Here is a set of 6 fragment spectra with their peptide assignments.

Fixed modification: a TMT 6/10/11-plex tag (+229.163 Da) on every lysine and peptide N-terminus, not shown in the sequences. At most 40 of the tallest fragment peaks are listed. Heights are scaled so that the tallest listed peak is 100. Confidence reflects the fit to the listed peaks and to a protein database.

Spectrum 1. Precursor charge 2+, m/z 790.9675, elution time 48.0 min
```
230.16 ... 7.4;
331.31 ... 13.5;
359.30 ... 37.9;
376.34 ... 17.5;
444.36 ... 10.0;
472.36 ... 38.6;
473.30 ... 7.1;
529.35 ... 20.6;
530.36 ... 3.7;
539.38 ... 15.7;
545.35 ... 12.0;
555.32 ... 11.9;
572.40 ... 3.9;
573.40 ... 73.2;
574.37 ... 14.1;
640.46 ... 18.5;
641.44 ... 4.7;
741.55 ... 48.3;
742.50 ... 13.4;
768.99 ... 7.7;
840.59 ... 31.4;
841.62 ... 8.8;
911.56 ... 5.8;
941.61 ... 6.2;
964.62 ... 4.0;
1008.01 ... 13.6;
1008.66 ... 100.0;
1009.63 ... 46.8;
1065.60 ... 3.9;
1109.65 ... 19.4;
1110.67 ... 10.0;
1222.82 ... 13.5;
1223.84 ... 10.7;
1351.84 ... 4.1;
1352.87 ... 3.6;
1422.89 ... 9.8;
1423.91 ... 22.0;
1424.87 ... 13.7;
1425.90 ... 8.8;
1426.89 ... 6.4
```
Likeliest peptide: ELTPAVTTYK
Probability correct: 99%
Mods: only the fixed ones | Cleavages seen: 8 of 9 | Protein's organism: Streptococcus sp. | Order not shown by the fragments: V6-T7
Peak annotations:
```
230.16 ... 7.4 [?];
331.31 ... 13.5 [a1];
359.30 ... 37.9 [b1];
376.34 ... 17.5 [y1];
444.36 ... 10.0 [a2];
472.36 ... 38.6 [b2];
473.30 ... 7.1 [b2 M+1];
529.35 ... 20.6 [?];
530.36 ... 3.7 [?];
539.38 ... 15.7 [y2];
545.35 ... 12.0 [a3];
555.32 ... 11.9 [b3-H2O or y8 2+];
572.40 ... 3.9 [?];
573.40 ... 73.2 [b3];
574.37 ... 14.1 [b3 M+1];
640.46 ... 18.5 [y3];
641.44 ... 4.7 [y3 M+1];
741.55 ... 48.3 [y4 or b5];
742.50 ... 13.4 [?];
768.99 ... 7.7 [?];
840.59 ... 31.4 [y5];
841.62 ... 8.8 [y5 M+1];
911.56 ... 5.8 [y6];
941.61 ... 6.2 [b7];
964.62 ... 4.0 [?];
1008.01 ... 13.6 [?];
1008.66 ... 100.0 [y7];
1009.63 ... 46.8 [y7 M+1];
1065.60 ... 3.9 [?];
1109.65 ... 19.4 [y8];
1110.67 ... 10.0 [y8 M+1];
1222.82 ... 13.5 [y9];
1223.84 ... 10.7 [y9 M+1];
1351.84 ... 4.1 [?];
1352.87 ... 3.6 [?];
1422.89 ... 9.8 [?];
1423.91 ... 22.0 [?];
1424.87 ... 13.7 [?];
1425.90 ... 8.8 [?];
1426.89 ... 6.4 [?]
```

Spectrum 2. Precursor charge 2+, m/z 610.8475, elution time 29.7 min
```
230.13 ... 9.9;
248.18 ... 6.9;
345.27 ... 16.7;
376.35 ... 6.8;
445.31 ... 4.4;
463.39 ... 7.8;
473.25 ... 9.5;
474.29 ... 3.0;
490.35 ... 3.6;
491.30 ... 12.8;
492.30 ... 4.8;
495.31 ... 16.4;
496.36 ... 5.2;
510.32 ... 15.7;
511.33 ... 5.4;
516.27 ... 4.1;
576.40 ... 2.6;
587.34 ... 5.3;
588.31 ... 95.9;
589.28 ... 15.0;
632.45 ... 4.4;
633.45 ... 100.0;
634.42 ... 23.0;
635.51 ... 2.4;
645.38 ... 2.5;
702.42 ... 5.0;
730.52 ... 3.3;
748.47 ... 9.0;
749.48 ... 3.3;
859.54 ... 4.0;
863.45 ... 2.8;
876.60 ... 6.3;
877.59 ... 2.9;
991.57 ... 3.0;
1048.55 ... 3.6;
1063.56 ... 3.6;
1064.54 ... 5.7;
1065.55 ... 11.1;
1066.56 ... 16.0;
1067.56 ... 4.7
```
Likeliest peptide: DQN(+0.98)GLSK
Probability correct: 98%
Mods: deamidation on N3 | Cleavages seen: 6 of 6 | Protein's organism: Homo sapiens | Order not shown by the fragments: none
Peak annotations:
```
230.13 ... 9.9 [?];
248.18 ... 6.9 [?];
345.27 ... 16.7 [b1];
376.35 ... 6.8 [y1];
445.31 ... 4.4 [?];
463.39 ... 7.8 [y2];
473.25 ... 9.5 [b2];
474.29 ... 3.0 [b2 M+1];
490.35 ... 3.6 [?];
491.30 ... 12.8 [?];
492.30 ... 4.8 [?];
495.31 ... 16.4 [?];
496.36 ... 5.2 [?];
510.32 ... 15.7 [?];
511.33 ... 5.4 [?];
516.27 ... 4.1 [?];
576.40 ... 2.6 [y3];
587.34 ... 5.3 [?];
588.31 ... 95.9 [b3];
589.28 ... 15.0 [b3 M+1];
632.45 ... 4.4 [?];
633.45 ... 100.0 [y4];
634.42 ... 23.0 [y4 M+1];
635.51 ... 2.4 [?];
645.38 ... 2.5 [b4];
702.42 ... 5.0 [?];
730.52 ... 3.3 [?];
748.47 ... 9.0 [y5];
749.48 ... 3.3 [y5 M+1];
859.54 ... 4.0 [y6-NH3];
863.45 ... 2.8 [?];
876.60 ... 6.3 [y6];
877.59 ... 2.9 [y6 M+1];
991.57 ... 3.0 [?];
1048.55 ... 3.6 [?];
1063.56 ... 3.6 [?];
1064.54 ... 5.7 [?];
1065.55 ... 11.1 [?];
1066.56 ... 16.0 [?];
1067.56 ... 4.7 [?]
```

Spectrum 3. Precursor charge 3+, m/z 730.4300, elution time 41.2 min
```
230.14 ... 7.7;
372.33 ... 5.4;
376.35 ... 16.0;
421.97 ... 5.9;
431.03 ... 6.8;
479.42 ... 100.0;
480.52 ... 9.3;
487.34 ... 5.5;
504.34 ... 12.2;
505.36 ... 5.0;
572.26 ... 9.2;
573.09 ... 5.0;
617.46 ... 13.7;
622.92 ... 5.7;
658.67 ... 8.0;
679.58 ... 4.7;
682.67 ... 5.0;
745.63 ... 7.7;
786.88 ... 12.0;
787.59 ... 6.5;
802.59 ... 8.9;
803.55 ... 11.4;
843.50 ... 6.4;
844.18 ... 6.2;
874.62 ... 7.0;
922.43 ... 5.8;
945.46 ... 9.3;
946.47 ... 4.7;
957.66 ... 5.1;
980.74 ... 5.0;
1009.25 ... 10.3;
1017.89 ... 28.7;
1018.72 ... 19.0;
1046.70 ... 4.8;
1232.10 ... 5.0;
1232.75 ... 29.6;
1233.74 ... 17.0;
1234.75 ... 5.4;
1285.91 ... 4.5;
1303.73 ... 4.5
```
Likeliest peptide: AALKN(+0.98)GETAEQLQK
Probability correct: 99%
Mods: deamidation on N5 | Cleavages seen: 10 of 13 | Protein's organism: Homo sapiens | Order not shown by the fragments: A1-A2, L3-K4, G6-E7
Peak annotations:
```
230.14 ... 7.7 [?];
372.33 ... 5.4 [b2];
376.35 ... 16.0 [y1];
421.97 ... 5.9 [b4 2+];
431.03 ... 6.8 [?];
479.42 ... 100.0 [b5 2+];
480.52 ... 9.3 [?];
487.34 ... 5.5 [y2-NH3];
504.34 ... 12.2 [y2];
505.36 ... 5.0 [y2 M+1];
572.26 ... 9.2 [b7 2+];
573.09 ... 5.0 [?];
617.46 ... 13.7 [y3];
622.92 ... 5.7 [b8 2+];
658.67 ... 8.0 [b9 2+];
679.58 ... 4.7 [?];
682.67 ... 5.0 [?];
745.63 ... 7.7 [y4];
786.88 ... 12.0 [b11 2+];
787.59 ... 6.5 [?];
802.59 ... 8.9 [?];
803.55 ... 11.4 [?];
843.50 ... 6.4 [b12 2+];
844.18 ... 6.2 [?];
874.62 ... 7.0 [y5];
922.43 ... 5.8 [?];
945.46 ... 9.3 [y13 2+ or y6];
946.47 ... 4.7 [?];
957.66 ... 5.1 [b5];
980.74 ... 5.0 [?];
1009.25 ... 10.3 [?];
1017.89 ... 28.7 [?];
1018.72 ... 19.0 [?];
1046.70 ... 4.8 [y7];
1232.10 ... 5.0 [?];
1232.75 ... 29.6 [y9];
1233.74 ... 17.0 [y9 M+1];
1234.75 ... 5.4 [?];
1285.91 ... 4.5 [?];
1303.73 ... 4.5 [?]
```

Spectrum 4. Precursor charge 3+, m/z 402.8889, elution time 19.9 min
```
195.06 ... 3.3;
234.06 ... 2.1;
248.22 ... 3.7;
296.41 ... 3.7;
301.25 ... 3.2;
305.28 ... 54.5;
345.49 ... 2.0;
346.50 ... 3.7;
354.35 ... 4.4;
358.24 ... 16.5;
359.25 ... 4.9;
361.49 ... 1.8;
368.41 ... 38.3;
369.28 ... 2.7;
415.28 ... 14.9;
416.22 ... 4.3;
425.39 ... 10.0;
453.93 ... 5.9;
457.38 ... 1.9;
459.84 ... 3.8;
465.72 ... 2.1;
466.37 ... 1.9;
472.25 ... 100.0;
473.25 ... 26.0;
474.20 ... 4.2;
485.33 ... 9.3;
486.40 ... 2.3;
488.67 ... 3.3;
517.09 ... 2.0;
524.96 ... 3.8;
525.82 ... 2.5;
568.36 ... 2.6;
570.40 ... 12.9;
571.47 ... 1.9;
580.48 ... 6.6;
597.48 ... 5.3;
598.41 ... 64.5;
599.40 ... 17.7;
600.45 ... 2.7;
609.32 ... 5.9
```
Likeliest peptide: APSIHGGS(-18.01)GGR
Probability correct: 85%
Mods: dehydration on S8 | Cleavages seen: 7 of 10 | Protein's organism: Homo sapiens | Order not shown by the fragments: P2-S3, G9-R11
Peak annotations:
```
195.06 ... 3.3 [?];
234.06 ... 2.1 [?];
248.22 ... 3.7 [?];
296.41 ... 3.7 [?];
301.25 ... 3.2 [b1];
305.28 ... 54.5 [y7 2+];
345.49 ... 2.0 [?];
346.50 ... 3.7 [?];
354.35 ... 4.4 [?];
358.24 ... 16.5 [y4];
359.25 ... 4.9 [?];
361.49 ... 1.8 [?];
368.41 ... 38.3 [b5 2+];
369.28 ... 2.7 [?];
415.28 ... 14.9 [y5];
416.22 ... 4.3 [?];
425.39 ... 10.0 [b7 2+];
453.93 ... 5.9 [y10 2+];
457.38 ... 1.9 [?];
459.84 ... 3.8 [b8 2+];
465.72 ... 2.1 [?];
466.37 ... 1.9 [?];
472.25 ... 100.0 [y6];
473.25 ... 26.0 [y6 M+1];
474.20 ... 4.2 [?];
485.33 ... 9.3 [b3];
486.40 ... 2.3 [b3 M+1];
488.67 ... 3.3 [?];
517.09 ... 2.0 [?];
524.96 ... 3.8 [?];
525.82 ... 2.5 [?];
568.36 ... 2.6 [?];
570.40 ... 12.9 [a4];
571.47 ... 1.9 [?];
580.48 ... 6.6 [?];
597.48 ... 5.3 [?];
598.41 ... 64.5 [b4];
599.40 ... 17.7 [b4 M+1];
600.45 ... 2.7 [?];
609.32 ... 5.9 [y7]
```

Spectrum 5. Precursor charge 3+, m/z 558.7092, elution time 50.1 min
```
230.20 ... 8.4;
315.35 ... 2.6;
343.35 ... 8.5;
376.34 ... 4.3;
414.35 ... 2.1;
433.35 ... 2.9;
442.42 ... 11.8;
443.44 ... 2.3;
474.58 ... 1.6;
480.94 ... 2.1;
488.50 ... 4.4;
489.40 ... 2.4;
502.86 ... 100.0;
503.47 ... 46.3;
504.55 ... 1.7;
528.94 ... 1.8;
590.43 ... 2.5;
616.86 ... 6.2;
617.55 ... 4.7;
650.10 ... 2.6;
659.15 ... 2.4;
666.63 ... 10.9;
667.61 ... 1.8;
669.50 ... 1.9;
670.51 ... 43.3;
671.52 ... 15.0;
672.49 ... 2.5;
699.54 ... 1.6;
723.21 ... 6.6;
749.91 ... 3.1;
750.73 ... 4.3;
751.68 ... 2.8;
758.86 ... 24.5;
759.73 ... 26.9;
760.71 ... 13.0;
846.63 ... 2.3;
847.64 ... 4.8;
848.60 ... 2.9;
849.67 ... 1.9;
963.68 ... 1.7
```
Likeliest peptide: LVIN(+0.98)GKTLK
Probability correct: 98%
Mods: deamidation on N4 | Cleavages seen: 5 of 8 | Protein's organism: Streptococcus sp. | Order not shown by the fragments: I3-N4, G5-K6, T7-L8
Peak annotations:
```
230.20 ... 8.4 [?];
315.35 ... 2.6 [a1];
343.35 ... 8.5 [b1];
376.34 ... 4.3 [y1];
414.35 ... 2.1 [a2];
433.35 ... 2.9 [?];
442.42 ... 11.8 [b2];
443.44 ... 2.3 [b2 M+1];
474.58 ... 1.6 [?];
480.94 ... 2.1 [?];
488.50 ... 4.4 [?];
489.40 ... 2.4 [?];
502.86 ... 100.0 [y5 2+];
503.47 ... 46.3 [?];
504.55 ... 1.7 [?];
528.94 ... 1.8 [?];
590.43 ... 2.5 [y3];
616.86 ... 6.2 [y7 2+];
617.55 ... 4.7 [?];
650.10 ... 2.6 [b8 2+];
659.15 ... 2.4 [?];
666.63 ... 10.9 [y8 2+];
667.61 ... 1.8 [?];
669.50 ... 1.9 [?];
670.51 ... 43.3 [b4];
671.52 ... 15.0 [b4 M+1];
672.49 ... 2.5 [?];
699.54 ... 1.6 [?];
723.21 ... 6.6 [?];
749.91 ... 3.1 [?];
750.73 ... 4.3 [?];
751.68 ... 2.8 [?];
758.86 ... 24.5 [?];
759.73 ... 26.9 [?];
760.71 ... 13.0 [?];
846.63 ... 2.3 [?];
847.64 ... 4.8 [?];
848.60 ... 2.9 [?];
849.67 ... 1.9 [?];
963.68 ... 1.7 [?]
```

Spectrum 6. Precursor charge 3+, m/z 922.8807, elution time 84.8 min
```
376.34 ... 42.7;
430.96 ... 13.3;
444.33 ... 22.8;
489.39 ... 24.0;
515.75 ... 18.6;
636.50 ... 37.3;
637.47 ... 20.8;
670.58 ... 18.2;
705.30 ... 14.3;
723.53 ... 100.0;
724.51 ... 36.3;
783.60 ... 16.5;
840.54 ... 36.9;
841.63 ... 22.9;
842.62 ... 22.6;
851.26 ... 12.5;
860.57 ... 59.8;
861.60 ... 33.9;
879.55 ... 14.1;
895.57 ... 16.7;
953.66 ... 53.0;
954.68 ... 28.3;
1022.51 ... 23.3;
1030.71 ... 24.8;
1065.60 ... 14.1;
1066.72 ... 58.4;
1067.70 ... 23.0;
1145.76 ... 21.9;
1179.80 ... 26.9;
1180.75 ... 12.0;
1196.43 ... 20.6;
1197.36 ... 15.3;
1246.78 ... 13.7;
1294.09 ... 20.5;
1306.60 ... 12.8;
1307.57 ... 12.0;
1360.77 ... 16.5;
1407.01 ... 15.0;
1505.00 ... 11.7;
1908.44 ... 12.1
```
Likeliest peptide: LTPELGLILNLNTN(+0.98)GLHSFLK
Probability correct: 98%
Mods: deamidation on N14 | Cleavages seen: 16 of 20 | Protein's organism: Homo sapiens | Order not shown by the fragments: L1-T2, P3-E4, N10-L11, G15-L16
Peak annotations:
```
376.34 ... 42.7 [y1];
430.96 ... 13.3 [y5 2+];
444.33 ... 22.8 [b2];
489.39 ... 24.0 [y2];
515.75 ... 18.6 [?];
636.50 ... 37.3 [y3];
637.47 ... 20.8 [?];
670.58 ... 18.2 [b4];
705.30 ... 14.3 [?];
723.53 ... 100.0 [y4];
724.51 ... 36.3 [y4 M+1];
783.60 ... 16.5 [b5];
840.54 ... 36.9 [b6];
841.63 ... 22.9 [b6 M+1];
842.62 ... 22.6 [?];
851.26 ... 12.5 [y13 2+];
860.57 ... 59.8 [y5];
861.60 ... 33.9 [y5 M+1];
879.55 ... 14.1 [?];
895.57 ... 16.7 [?];
953.66 ... 53.0 [b7];
954.68 ... 28.3 [b7 M+1];
1022.51 ... 23.3 [b17 2+];
1030.71 ... 24.8 [y7];
1065.60 ... 14.1 [?];
1066.72 ... 58.4 [b8];
1067.70 ... 23.0 [b8 M+1];
1145.76 ... 21.9 [y8];
1179.80 ... 26.9 [b9];
1180.75 ... 12.0 [b9 M+1];
1196.43 ... 20.6 [b20 2+];
1197.36 ... 15.3 [?];
1246.78 ... 13.7 [y9];
1294.09 ... 20.5 [?];
1306.60 ... 12.8 [?];
1307.57 ... 12.0 [?];
1360.77 ... 16.5 [y10];
1407.01 ... 15.0 [b11];
1505.00 ... 11.7 [?];
1908.44 ... 12.1 [?]
```

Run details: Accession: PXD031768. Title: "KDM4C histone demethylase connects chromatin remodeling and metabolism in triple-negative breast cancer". The sample analysed here came from Homo sapiens. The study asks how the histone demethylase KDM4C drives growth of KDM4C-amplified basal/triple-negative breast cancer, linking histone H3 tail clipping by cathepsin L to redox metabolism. Sample details: extract: KDM4C chromatin immunoprecipitation (RIME). Proteolysis: trypsin. MS2 spectra: CID, acquired on LTQ Orbitrap Velos. The fragment scans are low resolution (about ±0.5 m/z).